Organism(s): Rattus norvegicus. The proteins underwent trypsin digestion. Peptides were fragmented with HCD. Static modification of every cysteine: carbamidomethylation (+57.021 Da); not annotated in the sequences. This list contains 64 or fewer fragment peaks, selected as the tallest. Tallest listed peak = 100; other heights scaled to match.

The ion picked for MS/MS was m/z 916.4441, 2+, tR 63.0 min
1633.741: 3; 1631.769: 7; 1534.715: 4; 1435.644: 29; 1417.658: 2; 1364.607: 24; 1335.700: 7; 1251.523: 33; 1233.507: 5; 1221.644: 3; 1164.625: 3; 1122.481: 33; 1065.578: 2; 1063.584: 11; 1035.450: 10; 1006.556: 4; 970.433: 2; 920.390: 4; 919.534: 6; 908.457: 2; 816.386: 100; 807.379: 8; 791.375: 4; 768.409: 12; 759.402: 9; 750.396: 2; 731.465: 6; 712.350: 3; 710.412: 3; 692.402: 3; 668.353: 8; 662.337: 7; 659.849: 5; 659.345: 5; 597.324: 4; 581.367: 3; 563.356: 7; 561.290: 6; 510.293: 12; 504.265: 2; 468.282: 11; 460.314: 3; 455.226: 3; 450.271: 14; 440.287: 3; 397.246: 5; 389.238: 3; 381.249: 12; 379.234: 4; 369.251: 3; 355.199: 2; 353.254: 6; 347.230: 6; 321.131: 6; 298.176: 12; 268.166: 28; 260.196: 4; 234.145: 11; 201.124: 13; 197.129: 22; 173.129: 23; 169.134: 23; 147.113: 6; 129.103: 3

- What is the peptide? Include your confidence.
  SLPVALESDEETGDELK (confident, 99%)

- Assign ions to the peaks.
  y15 2+ (816.39) | y10 (1122.48) | y11 (1251.52) | y13 (1435.64) | PVA internal (268.17) | y12 (1364.61) | a2 (173.13) | PV-CO internal (169.13) | PV internal (197.13) | b5-H2O (450.27) | b2 (201.12) | LPVA internal (381.25) | PVALE internal (510.29) | b3 (298.18) | b5 (468.28) | y9 (1035.45) | y15-H2O 2+ (807.38) | b6-H2O (563.36) | y15 (1631.77) | y6 (662.34) | y1 (147.11) | y5 (561.29) | b4 (397.25) | y11-H2O (1233.51) | y7 (791.38) | b4-H2O (379.23) | y2 (260.20) | y14 (1534.72) | PVALES internal (597.32) | b7-H2O (692.40) | b7 (710.41) | b6 (581.37) | a5 (440.29) | y3 (389.24) | a4 (369.25) | y1-H2O (129.10) | y4 (504.27)

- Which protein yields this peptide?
  Junctophilin (Jph3, D3ZWH2), residues 704 to 720.